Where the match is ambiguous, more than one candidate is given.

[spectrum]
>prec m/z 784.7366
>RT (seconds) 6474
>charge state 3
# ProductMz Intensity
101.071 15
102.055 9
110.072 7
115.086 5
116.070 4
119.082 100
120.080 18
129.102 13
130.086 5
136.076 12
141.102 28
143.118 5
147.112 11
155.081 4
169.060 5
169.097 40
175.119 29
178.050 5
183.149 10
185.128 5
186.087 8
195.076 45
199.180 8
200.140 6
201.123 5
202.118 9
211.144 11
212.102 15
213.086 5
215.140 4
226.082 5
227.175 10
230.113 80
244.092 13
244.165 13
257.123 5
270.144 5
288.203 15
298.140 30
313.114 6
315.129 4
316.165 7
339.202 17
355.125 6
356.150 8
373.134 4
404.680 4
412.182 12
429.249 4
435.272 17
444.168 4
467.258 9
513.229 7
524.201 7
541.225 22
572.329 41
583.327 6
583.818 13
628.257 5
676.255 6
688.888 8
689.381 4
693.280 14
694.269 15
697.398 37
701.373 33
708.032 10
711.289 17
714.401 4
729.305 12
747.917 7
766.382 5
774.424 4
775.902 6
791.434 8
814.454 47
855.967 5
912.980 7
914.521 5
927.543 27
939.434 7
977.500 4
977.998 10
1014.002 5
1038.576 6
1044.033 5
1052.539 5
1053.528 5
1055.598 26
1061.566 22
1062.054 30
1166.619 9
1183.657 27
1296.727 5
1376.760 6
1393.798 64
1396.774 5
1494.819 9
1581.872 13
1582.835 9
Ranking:
  TQPAENESTPIQQLLEHFLR with an M+1 precursor [fairly confident, 85%]
PTMs: none
Calculated monoisotopic mass: 2350.1917 Da
Share of listed intensity explained: 66%
Backbone bonds with an ion: 17 of 19
Precursor neutral mass: 2351.188 Da (M+1 peak)
Fragment matches:
* 230.11 = b2
* 1393.80 = y11
* 814.45 = y6
* 572.33 = y4
* 169.10 = int. PA
* 697.40 = y11++
* 701.37 = y5
* 298.14 = int. PAE
* 175.12 = y1
* 141.10 = int. PA-CO
* 1183.66 = y9
* 927.54 = y7
* 1055.60 = y8
* 541.23 = int. PAENE
* 1061.57 = y18++
* 120.08 = imm F
* 339.20 = int. PIQ
* 435.27 = y3
* 101.07 = imm Q
* 212.10 = b2-H2O
* 288.20 = y2
* 583.82 = y9-NH3++
* 244.09 = int. EN
* 1581.87 = y13
* 412.18 = int. PAEN
* 211.14 = int. PI
* 708.03 = y18+++
* 227.18 = int. LL
* 183.15 = int. PI-CO
* 978.00 = y16++ iso1
* 1494.82 = y12
* 102.06 = imm E
* 202.12 = a2
* 1166.62 = y9-NH3
* 467.26 = int. PIQQ
* 791.43 = y13++
* 199.18 = int. LL-CO
* 688.89 = y11-NH3++
* 912.98 = y15++
* 747.92 = y12++
* 110.07 = imm H
* 355.13 = int. ENE-H2O
* 583.33 = y9-H2O++
* 1376.76 = y11-NH3
* 1038.58 = y8-NH3
* 1052.54 = y18-H2O++
* 226.08 = int. EN-H2O
* 855.97 = y14++
* 628.26 = int. PAENES
* 1296.73 = y10
* 213.09 = b2-NH3
* 257.12 = int. QQ
* 315.13 = int. AEN
* 373.13 = int. ENE
* 977.50 = y16++

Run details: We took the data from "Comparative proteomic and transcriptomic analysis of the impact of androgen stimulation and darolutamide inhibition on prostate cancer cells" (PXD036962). Taxon: Homo sapiens. The protein sample was treated with trypsin for digestion. Instrument: Q Exactive Plus, HCD.